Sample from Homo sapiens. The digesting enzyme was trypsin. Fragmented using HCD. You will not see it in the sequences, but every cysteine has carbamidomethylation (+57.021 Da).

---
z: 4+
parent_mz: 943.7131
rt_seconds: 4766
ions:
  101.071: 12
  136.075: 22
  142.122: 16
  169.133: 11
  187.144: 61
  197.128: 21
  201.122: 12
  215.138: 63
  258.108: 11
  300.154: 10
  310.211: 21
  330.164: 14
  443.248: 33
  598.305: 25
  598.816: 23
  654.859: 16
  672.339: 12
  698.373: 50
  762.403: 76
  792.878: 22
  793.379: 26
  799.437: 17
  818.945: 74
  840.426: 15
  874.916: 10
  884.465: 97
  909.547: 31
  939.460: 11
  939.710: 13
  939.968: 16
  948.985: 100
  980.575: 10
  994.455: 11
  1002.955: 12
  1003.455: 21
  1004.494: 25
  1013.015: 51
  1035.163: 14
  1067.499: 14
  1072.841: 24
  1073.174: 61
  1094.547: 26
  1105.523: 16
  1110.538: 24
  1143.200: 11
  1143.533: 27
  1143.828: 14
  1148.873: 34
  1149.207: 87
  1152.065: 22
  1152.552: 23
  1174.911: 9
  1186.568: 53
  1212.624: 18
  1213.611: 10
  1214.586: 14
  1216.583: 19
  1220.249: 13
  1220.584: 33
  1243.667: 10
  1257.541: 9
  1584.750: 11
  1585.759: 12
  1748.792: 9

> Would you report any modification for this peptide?
No, nothing to report.

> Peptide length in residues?
Number of residues: 32.

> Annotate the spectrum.
  948.985 y17(2+)
  884.465 y16(2+)
  1149.207 y29(3+) isotope
  762.403 y14(2+)
  818.945 y15(2+)
  215.138 b2
  1073.174 y27(3+) isotope
  187.144 a2
  1186.568 y30(3+)
  1013.015 y18(2+)
  698.373 y13(2+)
  1148.873 y29(3+)
  1220.584 y31(3+) isotope
  443.248 b4
  1094.547 y19(2+)
  793.379 b13(2+) isotope
  598.305 b10-NH3(2+)
  1004.494 y18-NH3(2+)
  1110.538 y28(3+)
  1072.841 y27(3+)
  1152.065 y20(2+)
  792.878 b13(2+)
  136.075 immonium Y
  310.211 b3-H2O
  1003.455 b16(2+) isotope
  197.128 b2-H2O
  1216.583 y21(2+)
  1212.624 b10
  654.859 y12(2+)
  939.968 prec-NH3(4+) 2nd isotope
  840.426 y8
  330.164 internal TLD
  939.710 prec-NH3(4+) isotope
  1220.249 y31(3+)
  101.071 immonium Q
  1002.955 b16(2+)
  672.339 y6
  201.122 internal SL
  1585.759 b13 isotope
  258.108 internal QE
  1584.750 b13
  994.455 b16-NH3(2+)
  939.460 prec-NH3(4+)

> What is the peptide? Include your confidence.
LTLDINERQEQEDYQEMLQSLAQRPAPANTNR
Est. probability: 99%

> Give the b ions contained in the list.
b2, b4, b10, b13 and b16.

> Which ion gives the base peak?
m/z 948.985 is identified as y17(2+), representing the last 17 residues (EMLQSLAQRPAPANTNR), charge 2+.

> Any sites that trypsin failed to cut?
After R8; 1 in total.

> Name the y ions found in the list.
y6, y8, y12, y13, y14, y15, y16, y17, y18, y19, y20, y21, y27, y28, y29, y30 and y31.